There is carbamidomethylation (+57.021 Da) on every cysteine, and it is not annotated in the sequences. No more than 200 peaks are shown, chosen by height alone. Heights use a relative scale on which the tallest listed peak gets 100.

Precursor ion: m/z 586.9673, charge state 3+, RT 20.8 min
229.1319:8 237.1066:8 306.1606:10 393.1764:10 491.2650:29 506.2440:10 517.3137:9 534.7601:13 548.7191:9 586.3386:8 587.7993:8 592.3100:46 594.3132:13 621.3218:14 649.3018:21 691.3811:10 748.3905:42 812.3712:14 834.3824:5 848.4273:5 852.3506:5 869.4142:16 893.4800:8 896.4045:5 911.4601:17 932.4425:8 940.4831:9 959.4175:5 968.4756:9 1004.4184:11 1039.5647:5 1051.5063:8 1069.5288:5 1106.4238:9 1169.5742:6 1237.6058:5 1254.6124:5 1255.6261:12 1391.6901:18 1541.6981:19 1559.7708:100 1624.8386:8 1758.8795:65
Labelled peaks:
| m/z | ion |
|---|---|
| 491.2650 | y_5+ |
| 691.3811 | y_7+ |
| 748.3905 | y_8+ |
| 911.4601 | y_9+ |
| 1254.6124 | y_12+ |
| 1391.6901 | y_13+ |
| 1559.7708 | y_15+ |
| 592.3100 | b_6+ |
| 848.4273 | b_8+ |
| 506.2440 | b_9++ |
| 534.7601 | b_10++ |
| 229.1319 | y_2-NH3+ |
| 1237.6058 | y_12-NH3+ |
| 1051.5063 | b_10-NH3+ |
| 649.3018 | internal PAHSQQ |
Proposed peptides: {"AKPAHSQQYGVTSSAAR": "99%"}
Molecular formula: C74H119N25O25
Backbone bonds with an ion: 8 of 16
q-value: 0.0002
Protein: Nuclear pore complex protein Nup153 (nup153.S, A0A1L8FSD4)
Location: 299-315
Neutral mass: 1757.880 Da

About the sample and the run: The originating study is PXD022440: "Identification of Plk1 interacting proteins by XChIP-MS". The biological material was derived from Xenopus laevis. Proteins were cut into peptides with trypsin. Spectrometer: TripleTOF 4600.